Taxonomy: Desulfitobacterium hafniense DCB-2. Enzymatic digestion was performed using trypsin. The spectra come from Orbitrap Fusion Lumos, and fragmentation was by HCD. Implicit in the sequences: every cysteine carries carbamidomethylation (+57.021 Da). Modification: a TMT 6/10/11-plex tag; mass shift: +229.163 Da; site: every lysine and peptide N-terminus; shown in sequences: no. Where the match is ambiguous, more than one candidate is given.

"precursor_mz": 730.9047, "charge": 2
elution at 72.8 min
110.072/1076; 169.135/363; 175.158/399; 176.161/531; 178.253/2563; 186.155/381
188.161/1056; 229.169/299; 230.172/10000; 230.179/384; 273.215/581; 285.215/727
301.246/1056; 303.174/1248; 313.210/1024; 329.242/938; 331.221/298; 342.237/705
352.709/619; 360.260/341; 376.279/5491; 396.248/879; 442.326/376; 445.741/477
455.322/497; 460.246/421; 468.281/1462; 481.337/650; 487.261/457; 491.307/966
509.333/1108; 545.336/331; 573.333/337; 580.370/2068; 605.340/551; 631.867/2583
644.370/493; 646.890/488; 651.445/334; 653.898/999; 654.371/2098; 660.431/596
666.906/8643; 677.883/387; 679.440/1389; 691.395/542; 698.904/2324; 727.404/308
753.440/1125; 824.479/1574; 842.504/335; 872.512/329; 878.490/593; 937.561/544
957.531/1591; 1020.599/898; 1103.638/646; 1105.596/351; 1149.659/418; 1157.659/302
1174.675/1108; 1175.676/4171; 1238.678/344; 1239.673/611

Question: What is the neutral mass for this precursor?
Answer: 1459.795 Da; that is (m/z − 1.00728) times 2.

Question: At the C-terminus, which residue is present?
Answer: K (lysine).

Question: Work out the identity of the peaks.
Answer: 230.172: intact tag | 376.279: y1 | 460.246: b2-CH4SO | 491.307: y2 | 573.333: b3-CH4SO | 644.370: b4-CH4SO | 654.371: y3 | 698.904: p-CH4SO^2 | 753.440: y4 | 824.479: y5 | 937.561: y6 | 1020.599: y7-CH4SO

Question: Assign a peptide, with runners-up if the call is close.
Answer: M(ox)M(ox)LAVYDK, probability 99%

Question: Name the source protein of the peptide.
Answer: FAD linked oxidase domain protein (Dhaf_0708, B8FVY6), residues 222 to 229.

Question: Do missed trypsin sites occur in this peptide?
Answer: None.

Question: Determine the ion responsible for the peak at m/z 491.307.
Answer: mz=491.307; ion=y2; description=the last 2 residues (DK), charge 1+

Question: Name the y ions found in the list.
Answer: y1, y2, y3, y4, y5 and y6.